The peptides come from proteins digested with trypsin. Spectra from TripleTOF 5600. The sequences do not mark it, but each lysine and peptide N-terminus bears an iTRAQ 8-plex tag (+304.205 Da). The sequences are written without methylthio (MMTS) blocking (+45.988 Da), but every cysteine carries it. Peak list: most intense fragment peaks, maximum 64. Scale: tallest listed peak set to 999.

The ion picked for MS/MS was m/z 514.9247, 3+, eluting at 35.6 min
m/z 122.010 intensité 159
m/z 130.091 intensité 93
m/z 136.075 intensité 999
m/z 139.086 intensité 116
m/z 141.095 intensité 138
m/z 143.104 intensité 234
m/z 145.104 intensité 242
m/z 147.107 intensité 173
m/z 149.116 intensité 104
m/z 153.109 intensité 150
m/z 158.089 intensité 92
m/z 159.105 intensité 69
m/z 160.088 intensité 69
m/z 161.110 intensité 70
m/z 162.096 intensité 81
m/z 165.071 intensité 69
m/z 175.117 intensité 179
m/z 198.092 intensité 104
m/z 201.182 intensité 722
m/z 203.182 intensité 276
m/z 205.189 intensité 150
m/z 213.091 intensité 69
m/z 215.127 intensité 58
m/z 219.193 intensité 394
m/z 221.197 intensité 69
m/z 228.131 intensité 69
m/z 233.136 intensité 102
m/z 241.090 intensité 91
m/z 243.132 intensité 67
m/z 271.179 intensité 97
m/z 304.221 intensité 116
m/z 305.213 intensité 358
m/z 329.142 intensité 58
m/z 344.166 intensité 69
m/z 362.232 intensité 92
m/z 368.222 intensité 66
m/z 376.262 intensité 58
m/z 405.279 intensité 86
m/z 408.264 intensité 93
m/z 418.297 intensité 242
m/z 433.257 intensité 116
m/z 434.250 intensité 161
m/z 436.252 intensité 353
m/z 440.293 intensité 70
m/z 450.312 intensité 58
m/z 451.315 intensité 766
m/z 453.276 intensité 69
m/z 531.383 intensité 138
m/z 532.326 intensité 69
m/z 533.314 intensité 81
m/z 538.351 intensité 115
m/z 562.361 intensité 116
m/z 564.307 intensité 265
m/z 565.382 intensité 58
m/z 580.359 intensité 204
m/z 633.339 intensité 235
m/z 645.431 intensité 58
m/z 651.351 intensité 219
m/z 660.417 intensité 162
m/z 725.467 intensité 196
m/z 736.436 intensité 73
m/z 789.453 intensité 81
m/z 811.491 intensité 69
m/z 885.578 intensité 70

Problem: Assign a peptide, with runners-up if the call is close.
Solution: MQSCYEK [0.95]

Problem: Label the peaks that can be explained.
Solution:
imm Y 136.075
tag ion 305.213
a1 408.264
b1 436.252
y1 451.315
y2-H2O 562.361
b2 564.307
y2 580.359
b3-H2O 633.339
b3 651.351